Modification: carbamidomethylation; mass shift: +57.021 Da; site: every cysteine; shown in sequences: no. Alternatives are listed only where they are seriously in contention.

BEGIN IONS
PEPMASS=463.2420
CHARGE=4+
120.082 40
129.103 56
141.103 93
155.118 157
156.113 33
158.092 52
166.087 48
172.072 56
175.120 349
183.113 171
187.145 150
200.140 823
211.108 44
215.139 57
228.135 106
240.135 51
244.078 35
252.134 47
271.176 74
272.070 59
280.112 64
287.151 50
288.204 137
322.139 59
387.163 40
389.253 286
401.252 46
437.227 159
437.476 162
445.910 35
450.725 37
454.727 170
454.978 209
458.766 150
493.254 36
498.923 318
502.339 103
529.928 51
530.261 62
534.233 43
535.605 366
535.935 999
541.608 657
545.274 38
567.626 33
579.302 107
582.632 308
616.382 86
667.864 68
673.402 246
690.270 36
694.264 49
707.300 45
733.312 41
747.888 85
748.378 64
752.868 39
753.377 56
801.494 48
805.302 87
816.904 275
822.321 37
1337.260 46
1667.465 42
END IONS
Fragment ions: y1 +R 175.120; y2 +I 288.204; y3 +T 389.253; y4 +L 502.339; y5 +N 616.382; y6 +G 673.402; y7 +K 801.494; y7++ 401.252; y8++ +D 458.766; y11++ +FRD 667.864; y12++ +C 747.888; y12+++ 498.923; y13+++ +Q 541.608; y14+++ +I 579.302; b2 +NI 228.135; y1-NH3 158.092; y2-NH3 271.176; b2-NH3 211.108; a2 200.140; internal GN 172.072; internal LT-CO 187.145; internal LT 215.139; internal RDD 387.163; internal FRDD 534.233; immonium F 120.082
Leading candidate: NIQCFRDDKGNLTIR
Confidence: 0.99
Other possibilities: n/a
Mods: only the fixed ones | Molecular formula: C77H128N26O25S | Monoisotopic mass: 1848.9265 Da | Error: +6.7 ppm | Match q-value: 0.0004 | Source protein: SHSP domain-containing protein (MGAL_10B077590, A0A8B6E2A5) | Location: 55-69 | Observed mass: 1848.939 Da

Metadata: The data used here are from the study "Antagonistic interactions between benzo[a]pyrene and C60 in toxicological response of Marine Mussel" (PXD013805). The material is from Mytilus galloprovincialis. Conditions of this sample: material: digestive gland. The peptides result from digestion with trypsin. What were the spectra measured on? LTQ Orbitrap Velos.